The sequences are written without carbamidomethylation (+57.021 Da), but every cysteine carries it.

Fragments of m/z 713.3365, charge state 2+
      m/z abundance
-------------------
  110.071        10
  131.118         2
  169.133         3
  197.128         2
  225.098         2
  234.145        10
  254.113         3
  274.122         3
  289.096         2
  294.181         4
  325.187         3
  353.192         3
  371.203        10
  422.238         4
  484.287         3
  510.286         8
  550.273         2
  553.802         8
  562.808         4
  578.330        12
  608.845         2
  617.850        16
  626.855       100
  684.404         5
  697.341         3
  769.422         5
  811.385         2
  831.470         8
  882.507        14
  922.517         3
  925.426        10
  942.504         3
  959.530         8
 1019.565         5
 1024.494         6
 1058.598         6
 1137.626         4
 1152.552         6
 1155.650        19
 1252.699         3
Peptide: ICQVNNFFNNR (prob. 90%)
Formula: C61H92N20O18S; Calculated mass: 1424.6619 Da; Precursor mass error: -2.4 ppm; Explained intensity: 10%; Order not shown by the fragments: I1-C2, F8-R11
Ions assigned: b2 274.122 | y4 550.273 | y5 697.341 | y6 811.385 | y7 925.426 | y8 1024.494 | y9 1152.552

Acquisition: enzyme=trypsin. For these measurements the instrument was Orbitrap Fusion Lumos.